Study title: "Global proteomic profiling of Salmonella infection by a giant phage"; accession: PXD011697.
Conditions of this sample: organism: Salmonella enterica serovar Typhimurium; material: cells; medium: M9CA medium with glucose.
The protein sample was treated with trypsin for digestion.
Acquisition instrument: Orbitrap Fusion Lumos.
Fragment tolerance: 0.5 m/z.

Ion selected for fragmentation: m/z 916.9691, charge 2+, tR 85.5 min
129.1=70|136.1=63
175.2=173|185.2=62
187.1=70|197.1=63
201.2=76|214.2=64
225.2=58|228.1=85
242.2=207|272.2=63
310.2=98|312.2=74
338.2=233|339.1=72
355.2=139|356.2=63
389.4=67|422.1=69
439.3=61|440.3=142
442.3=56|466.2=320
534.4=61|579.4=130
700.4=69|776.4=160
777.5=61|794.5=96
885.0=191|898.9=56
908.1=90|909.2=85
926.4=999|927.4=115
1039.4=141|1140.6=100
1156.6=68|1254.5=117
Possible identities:
1) (pyro)-QLIQLNTLPEMEQHR: very high, 99%
PTMs: cyclisation to pyroglutamate on the N-terminus
Calculated monoisotopic mass: 1831.9251 Da
Precursor mass error: -0.8 ppm
Backbone bonds with an ion: 11 of 14
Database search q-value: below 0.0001
Neutral mass: 1831.924 Da
Order not fixed by the main ion series: Q1-L2, P9-E10, M11-E12
Ions assigned:
129.1=70 [none]|136.1=63 [none]
175.2=173 [y1]|185.2=62 [none]
187.1=70 [none]|197.1=63 [a2]
201.2=76 [none]|214.2=64 [none]
225.2=58 [b2]|228.1=85 [none]
242.2=207 [none]|272.2=63 [none]
310.2=98 [a3]|312.2=74 [y2]
338.2=233 [b3]|339.1=72 [none]
355.2=139 [none]|356.2=63 [none]
389.4=67 [none]|422.1=69 [none]
439.3=61 [none]|440.3=142 [y3]
442.3=56 [none]|466.2=320 [b4]
534.4=61 [none]|579.4=130 [b5]
700.4=69 [y5]|776.4=160 [b7-H2O]
777.5=61 [none]|794.5=96 [b7]
885.0=191 [none]|898.9=56 [none]
908.1=90 [precursor-H2O^2]|909.2=85 [none]
926.4=999 [y7]|927.4=115 [y7 M+1]
1039.4=141 [y8]|1140.6=100 [y9]
1156.6=68 [none]|1254.5=117 [y10]